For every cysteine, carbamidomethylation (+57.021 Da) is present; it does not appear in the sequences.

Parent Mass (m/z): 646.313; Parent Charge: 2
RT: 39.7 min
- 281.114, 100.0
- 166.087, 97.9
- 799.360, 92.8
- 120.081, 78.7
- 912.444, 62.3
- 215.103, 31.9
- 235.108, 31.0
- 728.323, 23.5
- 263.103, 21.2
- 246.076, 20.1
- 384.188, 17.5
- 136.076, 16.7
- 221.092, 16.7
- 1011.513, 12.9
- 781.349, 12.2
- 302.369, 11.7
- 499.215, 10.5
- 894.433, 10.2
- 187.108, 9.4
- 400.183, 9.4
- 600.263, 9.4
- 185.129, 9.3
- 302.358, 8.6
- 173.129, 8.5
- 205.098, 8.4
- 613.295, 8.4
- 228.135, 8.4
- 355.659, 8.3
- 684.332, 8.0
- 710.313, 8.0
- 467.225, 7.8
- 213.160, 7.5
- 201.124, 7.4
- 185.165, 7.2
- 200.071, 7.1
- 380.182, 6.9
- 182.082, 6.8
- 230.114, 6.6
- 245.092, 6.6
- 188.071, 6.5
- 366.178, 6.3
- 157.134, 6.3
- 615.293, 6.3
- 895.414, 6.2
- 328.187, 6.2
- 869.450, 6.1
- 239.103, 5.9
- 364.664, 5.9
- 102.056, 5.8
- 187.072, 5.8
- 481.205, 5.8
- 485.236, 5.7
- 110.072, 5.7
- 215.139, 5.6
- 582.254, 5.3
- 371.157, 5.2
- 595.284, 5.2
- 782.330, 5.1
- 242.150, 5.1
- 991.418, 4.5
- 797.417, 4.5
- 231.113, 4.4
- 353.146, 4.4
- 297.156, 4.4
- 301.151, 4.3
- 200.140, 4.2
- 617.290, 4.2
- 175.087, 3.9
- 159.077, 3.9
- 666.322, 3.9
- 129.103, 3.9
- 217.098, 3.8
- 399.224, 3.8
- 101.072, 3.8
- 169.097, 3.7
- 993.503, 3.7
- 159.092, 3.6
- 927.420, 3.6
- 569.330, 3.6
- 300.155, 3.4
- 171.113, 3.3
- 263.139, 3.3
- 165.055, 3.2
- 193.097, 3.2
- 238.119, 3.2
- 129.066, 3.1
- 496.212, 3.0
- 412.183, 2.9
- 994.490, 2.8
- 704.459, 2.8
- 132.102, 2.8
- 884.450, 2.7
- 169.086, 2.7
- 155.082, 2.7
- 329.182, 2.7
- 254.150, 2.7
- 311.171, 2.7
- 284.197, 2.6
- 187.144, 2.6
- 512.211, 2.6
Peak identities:
166.09,y1
281.11,y2
380.18,y3
371.16,b4
499.22,b5
600.26,b6
728.32,b7
799.36,b8
912.44,b9
1011.51,b10
263.10,y2-H2O
353.15,b4-H2O
481.21,b5-H2O
582.25,b6-H2O
710.31,b7-H2O
781.35,b8-H2O
782.33,b8-NH3
894.43,b9-H2O
895.41,b9-NH3
993.50,b10-H2O
994.49,b10-NH3
884.45,a9
155.08,int(PG)
157.13,int(AL-CO)
159.08,int(GT)
185.13,int(AL)
185.17,int(LV-CO)
187.11,int(VD-CO)
213.16,int(LV)
215.10,int(VD)
230.11,int(TQ)
284.20,int(ALV)
301.15,int(TQA)
328.19,int(LVD)
384.19,int(PGTQ)
399.22,int(ALVD)
485.24,int(PGTQT)
613.30,int(PGTQTQ)
101.07,Q immonium
120.08,F immonium
Best candidate: DPGTQTQALVDF
Confidence: 99%
Precursor neutral mass: 1290.611 Da

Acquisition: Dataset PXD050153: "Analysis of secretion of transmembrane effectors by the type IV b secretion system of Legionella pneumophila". Species of origin: Legionella pneumophila. Protease: trypsin. Fragmentation: HCD; instrument: Q Exactive.